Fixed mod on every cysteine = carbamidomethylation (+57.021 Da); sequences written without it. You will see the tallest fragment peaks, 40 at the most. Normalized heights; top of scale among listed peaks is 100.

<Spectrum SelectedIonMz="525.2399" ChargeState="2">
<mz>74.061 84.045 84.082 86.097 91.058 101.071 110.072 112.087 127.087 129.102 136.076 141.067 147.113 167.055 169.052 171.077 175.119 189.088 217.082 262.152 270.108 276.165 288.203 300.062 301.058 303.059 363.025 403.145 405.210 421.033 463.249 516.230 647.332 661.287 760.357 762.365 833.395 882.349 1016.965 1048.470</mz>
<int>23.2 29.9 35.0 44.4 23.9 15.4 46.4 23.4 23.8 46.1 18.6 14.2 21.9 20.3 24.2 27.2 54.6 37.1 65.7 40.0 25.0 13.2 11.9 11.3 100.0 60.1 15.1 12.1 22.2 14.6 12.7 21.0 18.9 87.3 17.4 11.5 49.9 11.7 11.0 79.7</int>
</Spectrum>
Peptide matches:
#1 TDADIESGNK, probability 0.99
PTMs: none
Elemental formula: C41H68N12O20
Calculated monoisotopic mass: 1048.4673 Da
Mass error: -1.9 ppm
Matched intensity: 37%
Specificity: one end was not made by the enzyme
Interpreted peaks: y1 = 147.113 | y4 = 405.210 | y6 = 647.332 | y7 = 762.365 | y8 = 833.395 | b2 = 217.082 | b4 = 403.145 | b5 = 516.230 | y1-H2O = 129.102 | b3-H2O = 270.108 | a1 = 74.061 | a2 = 189.088 | imm(E-H2O) = 84.045 | imm(K-NH3) = 84.082 | imm(L/I) = 86.097

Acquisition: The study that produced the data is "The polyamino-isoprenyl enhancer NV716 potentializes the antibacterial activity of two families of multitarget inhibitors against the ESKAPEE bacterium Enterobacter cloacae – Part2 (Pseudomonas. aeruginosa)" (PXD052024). The analysed material came from Pseudomonas aeruginosa BWHPSA046. Sample details: strain: PAO1; material: total cell lysate; extract: streptavidin enrichment of desthiobiotin-clicked proteins. Enzyme used for proteolysis: trypsin. Measured on Q Exactive Plus. Fragments with a clear isotope pattern were recalculated as singly charged ions.